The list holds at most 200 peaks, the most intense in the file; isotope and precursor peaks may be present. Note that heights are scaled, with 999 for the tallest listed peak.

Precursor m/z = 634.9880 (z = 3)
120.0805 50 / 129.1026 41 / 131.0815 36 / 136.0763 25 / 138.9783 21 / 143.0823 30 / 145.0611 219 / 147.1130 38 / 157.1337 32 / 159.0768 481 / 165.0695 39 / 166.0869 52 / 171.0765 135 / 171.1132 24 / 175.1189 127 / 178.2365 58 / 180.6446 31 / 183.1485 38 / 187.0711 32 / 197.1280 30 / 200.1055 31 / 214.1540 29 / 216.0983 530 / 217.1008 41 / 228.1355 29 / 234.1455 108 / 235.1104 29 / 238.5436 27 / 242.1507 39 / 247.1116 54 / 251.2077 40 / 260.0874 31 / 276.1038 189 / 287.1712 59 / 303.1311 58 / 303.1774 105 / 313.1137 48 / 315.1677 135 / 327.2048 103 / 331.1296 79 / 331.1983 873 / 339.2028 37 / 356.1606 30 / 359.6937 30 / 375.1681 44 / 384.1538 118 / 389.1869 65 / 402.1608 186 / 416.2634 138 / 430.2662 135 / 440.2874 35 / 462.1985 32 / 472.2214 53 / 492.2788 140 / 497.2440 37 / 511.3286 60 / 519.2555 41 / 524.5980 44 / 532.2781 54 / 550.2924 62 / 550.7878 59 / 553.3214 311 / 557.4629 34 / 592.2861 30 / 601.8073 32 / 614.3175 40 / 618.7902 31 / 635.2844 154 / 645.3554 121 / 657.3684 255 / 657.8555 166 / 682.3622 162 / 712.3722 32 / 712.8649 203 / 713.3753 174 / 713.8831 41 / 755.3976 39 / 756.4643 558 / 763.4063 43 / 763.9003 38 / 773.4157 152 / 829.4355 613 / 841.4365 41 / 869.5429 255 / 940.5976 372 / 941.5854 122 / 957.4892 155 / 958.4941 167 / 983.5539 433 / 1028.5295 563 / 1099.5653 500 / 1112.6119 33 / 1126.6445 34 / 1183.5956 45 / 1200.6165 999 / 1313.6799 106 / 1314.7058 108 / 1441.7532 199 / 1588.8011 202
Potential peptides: {"SGAVM(ox)QLTAAQFEHLQR": "99%"}
Calculated mass: 1901.9418 Da; Precursor mass error: +0.2 ppm; Share of listed intensity explained: 48%; Observed mass: 1901.942 Da; Stretches of unproven order: S1-G2
Assignments:
- y1, 175.12
- y2, 303.18
- y3, 416.26
- y4, 553.32
- y5, 682.36
- y6, 829.44
- y7, 957.49
- y8, 1028.53
- y9, 1099.57
- y9^2+, 550.29
- y10, 1200.62
- y11, 1313.68
- y12, 1441.75
- y13, 1588.80
- b2, 145.06
- b3, 216.10
- b4, 315.17
- b5, 462.20
- y10-17, 1183.60
- y12-18^2+, 712.37
- y12-17^2+, 712.86
- a4, 287.17
- int AA, 143.08
- int AV, 171.11
- int AQ, 200.11
- int QL-28, 214.15
- int GAV, 228.14
- int QL, 242.15
- int VM(ox), 247.11
- int M(ox)Q, 276.10
- int VM(ox)Q, 375.17
- int M(ox)QL, 389.19
- imm. F, 120.08
- b3 M+1, 217.10
- y7 M+1, 958.49

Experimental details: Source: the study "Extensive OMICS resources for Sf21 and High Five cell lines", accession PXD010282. The study covers Spodoptera frugiperda and Trichoplusia ni. Sample conditions: strain: High Five; material: cells; extract: tryptic peptides, high pH reversed-phase prefractionated; method: MaxQuant Andromeda peak list, HCD FTMS. The peptides result from digestion with trypsin. Processing: isotope clusters collapsed and converted to charge 1; other peaks left as measured.